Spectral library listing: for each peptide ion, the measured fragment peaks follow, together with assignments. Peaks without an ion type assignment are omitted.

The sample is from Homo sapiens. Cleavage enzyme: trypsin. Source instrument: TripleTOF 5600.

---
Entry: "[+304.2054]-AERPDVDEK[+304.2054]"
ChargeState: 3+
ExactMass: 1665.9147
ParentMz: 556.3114
msms:
  305.212: 7  # tag ion
  376.246: 24  # b1
  437.241: 23  # b5++
  451.316: 18  # y1
  505.288: 9  # b2
  562.355: 6  # y2-H2O
  580.365: 10  # y2
  644.372: 13  # b3-NH3
  695.388: 7  # y3
  794.467: 11  # y4
  856.442: 6  # b5-NH3
  873.464: 5  # b5
  1087.561: 11  # b7
  1666.921: 100  # parent
Match probability: 99%

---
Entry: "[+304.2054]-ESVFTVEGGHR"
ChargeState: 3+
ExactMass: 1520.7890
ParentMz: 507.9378
msms:
  110.073: 55  # H immonium
  175.120: 64  # y1
  305.212: 23  # tag ion
  426.223: 80  # y4
  434.255: 89  # b1
  493.284: 12  # a2
  503.274: 73  # b2-H2O
  521.287: 87  # b2
  537.255: 17  # y5-H2O
  555.263: 100  # y5
  592.360: 25  # a3
  602.340: 35  # b3-H2O
  620.354: 78  # b3
  654.333: 39  # y6
  755.381: 51  # y7
  767.417: 34  # b4
  850.455: 27  # b5-H2O
  902.458: 13  # y8
Match probability: 99%

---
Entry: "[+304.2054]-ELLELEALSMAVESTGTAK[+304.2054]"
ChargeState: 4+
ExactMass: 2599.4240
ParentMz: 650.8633
msms:
  102.055: 9  # E immonium
  171.113: 10  # int(AV)
  243.135: 18  # int(LE)
  290.118: 18  # int(SMA)
  305.212: 8  # tag ion
  314.169: 7  # int(LEA)
  389.186: 6  # int(SMAV)
  434.255: 46  # b1
  451.314: 37  # y1
  522.356: 24  # y2
  547.337: 64  # b2
  623.401: 11  # y3
  660.423: 40  # b3
  662.417: 11  # y4-H2O
  680.421: 22  # y4
  763.460: 6  # y5-H2O
  789.468: 100  # b4
  850.501: 7  # y6-H2O
  868.499: 8  # y6
  902.550: 22  # b5
  997.539: 7  # y7
  1031.596: 17  # b6
  1102.629: 23  # b7
Match probability: 99%

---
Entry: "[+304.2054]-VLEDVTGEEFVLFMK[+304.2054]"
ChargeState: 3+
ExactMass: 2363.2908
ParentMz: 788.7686
msms:
  305.215: 46  # tag ion
  404.285: 48  # b1
  451.315: 96  # y1
  517.369: 32  # b2
  729.431: 100  # y3
  761.430: 75  # b4
  842.505: 45  # y4
  860.490: 17  # b5
  1423.750: 22  # b10
Match probability: 99%

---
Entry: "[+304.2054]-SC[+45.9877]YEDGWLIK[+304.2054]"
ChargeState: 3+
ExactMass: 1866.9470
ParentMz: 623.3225
msms:
  136.077: 17  # Y immonium
  159.093: 92  # W immonium
  216.115: 6  # int(GW-CO)
  244.108: 8  # int(GW)
  305.211: 6  # tag ion
  392.250: 13  # b1
  451.317: 100  # y1
  541.237: 15  # b2
  564.401: 75  # y2
  676.301: 7  # a3
  677.485: 19  # y3
  704.306: 8  # b3
  833.350: 10  # b4
  948.376: 13  # b5
  1005.387: 40  # b6
  1163.472: 11  # a7
  1191.476: 16  # b7
Match probability: 99%